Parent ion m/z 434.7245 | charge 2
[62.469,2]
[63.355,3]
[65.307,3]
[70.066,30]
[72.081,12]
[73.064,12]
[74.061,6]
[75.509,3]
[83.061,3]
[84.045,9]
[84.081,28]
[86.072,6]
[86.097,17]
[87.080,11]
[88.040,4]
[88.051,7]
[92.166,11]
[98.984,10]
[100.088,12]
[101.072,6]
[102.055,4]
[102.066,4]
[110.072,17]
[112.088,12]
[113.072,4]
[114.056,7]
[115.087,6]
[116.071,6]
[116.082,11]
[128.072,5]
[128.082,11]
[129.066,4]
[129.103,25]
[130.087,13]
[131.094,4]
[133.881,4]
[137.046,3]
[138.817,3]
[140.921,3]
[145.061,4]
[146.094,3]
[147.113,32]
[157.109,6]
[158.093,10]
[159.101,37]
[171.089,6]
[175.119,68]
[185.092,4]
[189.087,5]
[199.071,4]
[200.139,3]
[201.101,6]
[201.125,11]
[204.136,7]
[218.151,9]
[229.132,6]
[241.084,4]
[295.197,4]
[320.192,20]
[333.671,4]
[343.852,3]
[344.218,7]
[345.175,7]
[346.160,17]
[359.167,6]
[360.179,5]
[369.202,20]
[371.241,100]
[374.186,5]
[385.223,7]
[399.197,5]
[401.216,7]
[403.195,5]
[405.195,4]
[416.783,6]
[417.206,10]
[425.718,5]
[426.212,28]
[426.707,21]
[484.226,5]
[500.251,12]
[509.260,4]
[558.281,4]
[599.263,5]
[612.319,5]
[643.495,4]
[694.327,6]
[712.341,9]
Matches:
* RIDDGHR (toss-up, 60%)
* another sequence or form (toss-up, 40%)
Annotation: {"86.10": "imm(L/I)", "88.04": "imm(D)", "110.07": "imm(H)", "112.09": "imm(R-NH3)", "157.11": "y1-H2O", "158.09": "y1-NH3", "175.12": "y1", "369.20": "y3", "385.22": "b3", "425.72": "precursor-H2O(2+)", "426.21": "precursor-NH3(2+)", "484.23": "y4", "500.25": "b4", "599.26": "y5", "694.33": "b6", "712.34": "y6"}

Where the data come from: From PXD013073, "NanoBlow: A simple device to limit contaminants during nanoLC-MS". The sample originates from Mus musculus. Sample details: material: brain tryptic digest; dose: 100 ng peptide injected. The sample was digested using trypsin. Which instrument and fragmentation? Q Exactive and HCD.